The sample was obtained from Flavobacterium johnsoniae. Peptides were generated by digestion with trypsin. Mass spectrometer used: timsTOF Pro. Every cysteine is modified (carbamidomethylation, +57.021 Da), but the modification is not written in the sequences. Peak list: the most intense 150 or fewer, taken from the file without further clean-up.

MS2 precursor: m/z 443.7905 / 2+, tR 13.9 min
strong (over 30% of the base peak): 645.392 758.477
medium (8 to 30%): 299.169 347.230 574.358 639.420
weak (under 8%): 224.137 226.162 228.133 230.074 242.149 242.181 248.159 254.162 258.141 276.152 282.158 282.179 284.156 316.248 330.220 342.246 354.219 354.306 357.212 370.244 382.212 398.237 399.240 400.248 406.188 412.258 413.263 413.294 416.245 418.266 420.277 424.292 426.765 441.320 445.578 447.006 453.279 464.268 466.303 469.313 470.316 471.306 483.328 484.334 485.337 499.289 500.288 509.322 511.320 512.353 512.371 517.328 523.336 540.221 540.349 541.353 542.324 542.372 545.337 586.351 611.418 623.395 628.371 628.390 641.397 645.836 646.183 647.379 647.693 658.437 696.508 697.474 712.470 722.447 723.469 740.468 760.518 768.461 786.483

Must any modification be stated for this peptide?
No.

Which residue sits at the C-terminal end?
It is lysine (K).

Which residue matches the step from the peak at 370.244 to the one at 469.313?
The gap amounts to 99.069; the matching residue is valine (V) at residue mass 99.068.

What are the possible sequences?
1) KIAGVAVTK (very high, 99%)

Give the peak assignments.
228.133	int. AGV
242.149	int. IAG
242.181	b_2
248.159	y_2
299.169	int. AGVA
347.230	y_3
370.244	b_4
418.266	y_4
441.320	a_5
469.313	b_5
512.353	a_6
517.328	y_5
540.349	b_6
574.358	y_6
628.371	y_7-NH3
639.420	b_7
645.392	y_7
712.470	a_8
722.447	b_8-H2O
740.468	b_8
758.477	y_8

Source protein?
SusC/RagA family TonB-linked outer membrane protein (BKM63_21970, A0A1J7BLH6), residues 144 to 152; number of other genes with the same peptide: 1.

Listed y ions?
y2, y3, y4, y5, y6, y7 and y8.

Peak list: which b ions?
b2, b4, b5, b6, b7 and b8.